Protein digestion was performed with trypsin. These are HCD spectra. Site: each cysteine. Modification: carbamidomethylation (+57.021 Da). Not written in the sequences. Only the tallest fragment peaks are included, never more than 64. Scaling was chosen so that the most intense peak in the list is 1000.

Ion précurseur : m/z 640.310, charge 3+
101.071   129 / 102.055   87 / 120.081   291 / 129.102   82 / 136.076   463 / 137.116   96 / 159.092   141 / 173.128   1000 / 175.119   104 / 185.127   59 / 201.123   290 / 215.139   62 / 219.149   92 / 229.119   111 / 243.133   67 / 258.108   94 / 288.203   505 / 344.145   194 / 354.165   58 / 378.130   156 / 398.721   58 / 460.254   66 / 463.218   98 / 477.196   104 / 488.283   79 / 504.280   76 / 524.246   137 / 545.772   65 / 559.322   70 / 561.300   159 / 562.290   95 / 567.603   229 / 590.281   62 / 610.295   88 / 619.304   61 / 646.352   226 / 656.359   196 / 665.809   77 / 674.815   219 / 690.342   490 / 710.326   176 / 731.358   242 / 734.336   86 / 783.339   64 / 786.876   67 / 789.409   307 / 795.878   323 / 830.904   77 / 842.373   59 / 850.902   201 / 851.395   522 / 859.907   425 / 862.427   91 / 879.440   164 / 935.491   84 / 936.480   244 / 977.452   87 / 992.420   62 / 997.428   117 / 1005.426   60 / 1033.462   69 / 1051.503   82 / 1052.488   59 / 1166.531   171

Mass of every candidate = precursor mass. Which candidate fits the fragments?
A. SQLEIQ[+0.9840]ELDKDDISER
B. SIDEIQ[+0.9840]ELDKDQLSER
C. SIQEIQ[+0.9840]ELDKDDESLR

C
Matched ions (b and y): 11 for A, 4 for B and 14 for C.

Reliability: highly likely
Identified fragments: {"y1": 175.119, "y2": 288.203, "y4": 504.280, "y5": 619.304, "y6": 734.336, "y7": 862.427, "y8": 977.452, "y9^2": 545.772, "y10^2": 610.295, "y11^2": 674.815, "y12^2": 731.358, "y13^2": 795.878, "y14^2": 859.907, "b2": 201.123, "y11-H2O^2": 665.809, "y13-H2O^2": 786.876, "y14-H2O^2": 850.902, "y14-NH3^2": 851.395, "a2": 173.128, "internal EI-CO": 215.139, "internal LD": 229.119, "internal EI": 243.133, "internal QE": 258.108, "Q immonium": 101.071, "E immonium": 102.055}